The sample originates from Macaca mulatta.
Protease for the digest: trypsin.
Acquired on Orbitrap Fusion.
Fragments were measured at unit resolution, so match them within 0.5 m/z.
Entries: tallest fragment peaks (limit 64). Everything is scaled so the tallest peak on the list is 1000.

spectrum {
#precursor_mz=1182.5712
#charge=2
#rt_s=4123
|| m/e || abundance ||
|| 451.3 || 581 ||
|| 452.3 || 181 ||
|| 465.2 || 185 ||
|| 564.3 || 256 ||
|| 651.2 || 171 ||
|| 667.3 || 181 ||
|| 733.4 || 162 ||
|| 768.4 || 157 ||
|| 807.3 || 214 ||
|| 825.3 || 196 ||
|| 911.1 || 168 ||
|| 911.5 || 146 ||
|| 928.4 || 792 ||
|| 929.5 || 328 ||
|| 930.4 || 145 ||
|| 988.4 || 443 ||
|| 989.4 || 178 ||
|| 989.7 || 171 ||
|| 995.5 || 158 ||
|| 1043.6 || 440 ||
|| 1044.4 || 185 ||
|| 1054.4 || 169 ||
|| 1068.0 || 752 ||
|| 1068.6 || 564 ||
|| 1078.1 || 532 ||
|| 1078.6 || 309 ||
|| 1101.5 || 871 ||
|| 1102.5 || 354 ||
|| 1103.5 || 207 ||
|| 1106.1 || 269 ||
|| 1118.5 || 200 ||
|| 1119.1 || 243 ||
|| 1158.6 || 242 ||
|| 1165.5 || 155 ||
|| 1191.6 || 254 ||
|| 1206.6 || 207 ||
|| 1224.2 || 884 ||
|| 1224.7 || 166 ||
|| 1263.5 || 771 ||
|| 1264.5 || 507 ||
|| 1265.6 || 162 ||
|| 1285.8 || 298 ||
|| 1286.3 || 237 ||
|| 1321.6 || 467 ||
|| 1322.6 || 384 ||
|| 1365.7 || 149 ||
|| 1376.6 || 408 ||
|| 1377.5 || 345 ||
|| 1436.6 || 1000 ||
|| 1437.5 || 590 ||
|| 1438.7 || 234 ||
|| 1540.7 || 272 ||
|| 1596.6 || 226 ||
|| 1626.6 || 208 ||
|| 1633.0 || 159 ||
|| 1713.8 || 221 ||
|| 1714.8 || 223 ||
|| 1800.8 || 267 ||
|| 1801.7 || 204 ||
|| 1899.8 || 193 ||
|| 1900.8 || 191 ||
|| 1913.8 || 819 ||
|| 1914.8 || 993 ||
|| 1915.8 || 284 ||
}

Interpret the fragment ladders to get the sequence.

The 2+ precursor at m/z 1182.5712 corresponds to a neutral mass of 2363.128 Da.

y series | from C-terminus | start H2O + H+ (19.018):
y1 451.3: +432.3 = K(+304.21)
y3 667.3: +216.0 = possibly D + T, or E + S
y4 768.4: +101.1 = T
y5 928.4: +160.0 = C(+57.02)
y6 1043.6: +115.2 = D
y7 1206.6: +163.0 = Y
y8 1263.5: +56.9 = G
y9 1376.6: +113.1 = L/I
y11 1626.6: +250.0 = possibly H + L/I, or S + Y
y12 1713.8: +87.2 = S
y13 1800.8: +87.0 = S
y14 1899.8: +99.0 = V
Last y ion to MH+: 464.3 = C(+57.02) with the terminal +304.21

Start at 1.007 (a proton) and follow the b series from the N-terminus:
b1 465.2: +464.2 = C(+57.02) with the terminal +304.21
b2 564.3: +99.1 = V
b3 651.2: +86.9 = S
b5 825.3: +174.1 = tentatively S + S
b6 988.4: +163.1 = Y
b7 1101.5: +113.1 = L/I
b8 1158.6: +57.1 = G
b9 1321.6: +163.0 = Y
b10 1436.6: +115.0 = D
b11 1596.6: +160.0 = C(+57.02)
b? 1913.8: +317.2 = possibly M + W
From the last b ion up to MH+ less water: 432.3 = K(+304.21)

b 825.3 plus y 1626.6 differs from the neutral mass plus two protons by 86.8 = S

The steps fix (tmtpro)-C(cam)VSSSYLGYDC(cam)T<216.0>K(tmtpro), where a mass stands for residues that they leave open. L stands for leucine or isoleucine, which have the same mass.

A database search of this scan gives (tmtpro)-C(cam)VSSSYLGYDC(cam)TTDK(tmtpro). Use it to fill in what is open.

TD accounts for the 216.0 gap (calc. 216.075).
Total: 2363.127 Da calculated, 2363.128 Da from the precursor.

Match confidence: 99%
Explained peaks: 1436.6 -> b10; 1914.8 -> b14 M+1; 1101.5 -> b7; 1913.8 -> b14; 928.4 -> y5; 1263.5 -> y8; 1437.5 -> b10 M+1; 451.3 -> y1; 1264.5 -> y8 M+1; 1321.6 -> b9; 988.4 -> b6; 1043.6 -> y6; 1376.6 -> y9; 1322.6 -> b9 M+1; 1102.5 -> b7 M+1; 1377.5 -> y9 M+1; 929.5 -> y5 M+1; 1800.8 -> y13; 564.3 -> b2; 1158.6 -> b8; 1596.6 -> b11; 1714.8 -> y12 M+1; 1713.8 -> y12; 807.3 -> b5-H2O; 1626.6 -> y11; 1206.6 -> y7; 1801.7 -> y13 M+1; 825.3 -> b5; 1899.8 -> y14; 1900.8 -> y14 M+1; 1044.4 -> y6 M+1; 465.2 -> b1; 452.3 -> y1 M+1; 667.3 -> y3; 989.4 -> b6 M+1; 651.2 -> b3; 768.4 -> y4